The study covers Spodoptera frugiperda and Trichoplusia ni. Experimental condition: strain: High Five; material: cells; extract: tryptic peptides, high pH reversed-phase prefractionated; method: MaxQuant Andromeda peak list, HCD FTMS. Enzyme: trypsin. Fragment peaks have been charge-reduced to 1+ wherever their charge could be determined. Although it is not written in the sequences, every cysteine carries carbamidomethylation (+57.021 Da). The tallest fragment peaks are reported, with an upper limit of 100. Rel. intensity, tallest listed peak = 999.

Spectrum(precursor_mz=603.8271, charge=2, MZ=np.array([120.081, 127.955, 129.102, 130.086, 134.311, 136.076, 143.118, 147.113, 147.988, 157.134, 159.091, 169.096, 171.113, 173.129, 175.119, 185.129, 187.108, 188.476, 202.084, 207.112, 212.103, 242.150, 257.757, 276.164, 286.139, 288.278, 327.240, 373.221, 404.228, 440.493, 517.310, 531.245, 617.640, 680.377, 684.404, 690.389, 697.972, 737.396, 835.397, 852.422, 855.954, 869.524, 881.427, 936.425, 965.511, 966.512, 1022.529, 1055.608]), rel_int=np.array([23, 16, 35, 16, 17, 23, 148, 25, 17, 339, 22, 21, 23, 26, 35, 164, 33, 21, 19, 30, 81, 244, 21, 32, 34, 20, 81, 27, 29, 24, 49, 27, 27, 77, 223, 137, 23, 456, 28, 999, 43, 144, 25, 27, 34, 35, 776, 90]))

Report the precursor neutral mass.
In daltons, 1205.640, from (m/z − 1.00728) × 2.

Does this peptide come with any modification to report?
No, there is none to report.

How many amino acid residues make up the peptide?
11 residues.

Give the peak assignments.
175.119: y1
276.164: y2
404.228: y3
517.310: y4
680.377: y5
737.396: y6
852.422: y7
965.511: y8
1022.529: y9
185.129: b2
242.150: b3
835.397: y7-NH3
157.134: a2
143.118: int LG-CO
171.113: int LG
286.139: int GID
136.076: imm. Y
966.512: y8 13C

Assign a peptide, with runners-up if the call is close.
ALGIDGYLQTR
Posterior probability: 0.99

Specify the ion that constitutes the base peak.
m/z 852.422: y7, the last 7 residues (DGYLQTR), charge 1+.

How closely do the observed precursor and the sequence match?
m/z calculated: 603.8275. Resulting error: -0.7 ppm.

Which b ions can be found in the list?
b2 and b3.

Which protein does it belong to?
Pentatricopeptide repeat-containing protein 2, mitochondrial-like (LOC113504744, A0A7E5WRQ0, Trichoplusia ni), residues 38 to 48.